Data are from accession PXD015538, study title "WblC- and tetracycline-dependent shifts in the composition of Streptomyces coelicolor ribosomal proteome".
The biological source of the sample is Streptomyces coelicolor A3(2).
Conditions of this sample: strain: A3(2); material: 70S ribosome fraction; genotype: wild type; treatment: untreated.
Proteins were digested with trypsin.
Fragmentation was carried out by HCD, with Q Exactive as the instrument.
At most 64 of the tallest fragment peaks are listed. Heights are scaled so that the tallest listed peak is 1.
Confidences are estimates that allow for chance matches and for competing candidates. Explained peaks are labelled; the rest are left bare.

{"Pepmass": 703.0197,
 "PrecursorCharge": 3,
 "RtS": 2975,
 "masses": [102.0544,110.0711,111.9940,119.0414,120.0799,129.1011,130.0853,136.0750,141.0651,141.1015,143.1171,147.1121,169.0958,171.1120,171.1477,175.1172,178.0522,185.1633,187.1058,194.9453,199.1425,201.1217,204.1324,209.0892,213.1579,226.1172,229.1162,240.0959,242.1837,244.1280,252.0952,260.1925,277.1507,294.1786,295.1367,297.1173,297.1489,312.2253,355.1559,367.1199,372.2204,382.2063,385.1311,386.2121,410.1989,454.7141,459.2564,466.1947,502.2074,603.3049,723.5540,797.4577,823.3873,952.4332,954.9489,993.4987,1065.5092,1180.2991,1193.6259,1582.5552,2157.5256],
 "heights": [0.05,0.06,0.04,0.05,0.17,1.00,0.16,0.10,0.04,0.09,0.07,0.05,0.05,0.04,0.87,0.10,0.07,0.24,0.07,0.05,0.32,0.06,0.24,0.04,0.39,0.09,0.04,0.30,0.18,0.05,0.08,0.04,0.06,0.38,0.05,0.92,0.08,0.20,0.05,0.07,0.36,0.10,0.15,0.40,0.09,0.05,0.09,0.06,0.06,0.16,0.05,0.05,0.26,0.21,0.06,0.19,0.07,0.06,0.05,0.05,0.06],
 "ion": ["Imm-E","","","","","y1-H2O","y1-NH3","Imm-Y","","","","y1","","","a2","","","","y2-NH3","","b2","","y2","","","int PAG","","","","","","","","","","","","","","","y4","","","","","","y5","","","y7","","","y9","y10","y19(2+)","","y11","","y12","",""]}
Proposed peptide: VVEGTDVVDKIEGYGSSPAGK (99%)
Mods: none; Bonds covered: 10 of 20; Protein: Peptidyl-prolyl cis-trans isomerase (cypH, Q93J09); Protein positions: 132-152; Residues the ladder does not order: E3-D9, G13-Y14, G15-S16, P18-A19